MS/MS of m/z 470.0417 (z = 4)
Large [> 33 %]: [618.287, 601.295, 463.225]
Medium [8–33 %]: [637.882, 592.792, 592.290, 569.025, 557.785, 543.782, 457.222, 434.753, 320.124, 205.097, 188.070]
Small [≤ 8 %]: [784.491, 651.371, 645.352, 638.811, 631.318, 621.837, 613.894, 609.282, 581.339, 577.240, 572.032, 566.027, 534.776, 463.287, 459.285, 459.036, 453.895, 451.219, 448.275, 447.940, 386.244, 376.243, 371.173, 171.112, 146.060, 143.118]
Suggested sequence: TALKKAGITTLKDLIKY - 90%
Calculated mass: 1876.1397 Da; Error: -1.1 ppm; Backbone bonds with an ion: 5 of 16; Species: Chlamydomonas reinhardtii; Measured neutral mass: 1876.138 Da; Stretches of unproven order: T1-A2, L3-K12
Assigned peaks:
| m/z | ion |
|---|---|
| 447.94 | b13^3+ |
| 448.28 | b13^3+ M+1 |
| 566.03 | b16^3+ |
| 569.03 | y15^3+ |
| 613.89 | b12^2+ |
| 651.37 | y5 |
| 784.49 | b15^2+ |

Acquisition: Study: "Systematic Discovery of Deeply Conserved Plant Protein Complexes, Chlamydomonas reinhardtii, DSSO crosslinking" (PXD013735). Taxonomy: Chlamydomonas reinhardtii. Recorded for this sample: run type: fraction series; strain: UTEX 90; material: whole-cell native extract; treatment: DSSO crosslinking (0.5 mM, 1 hour); extract: size exclusion chromatography fraction of native extract; fraction: SEC fraction 6. Digestion protease: chymotrypsin. The instrument was Orbitrap Fusion Lumos, and the fragmentation method was CID.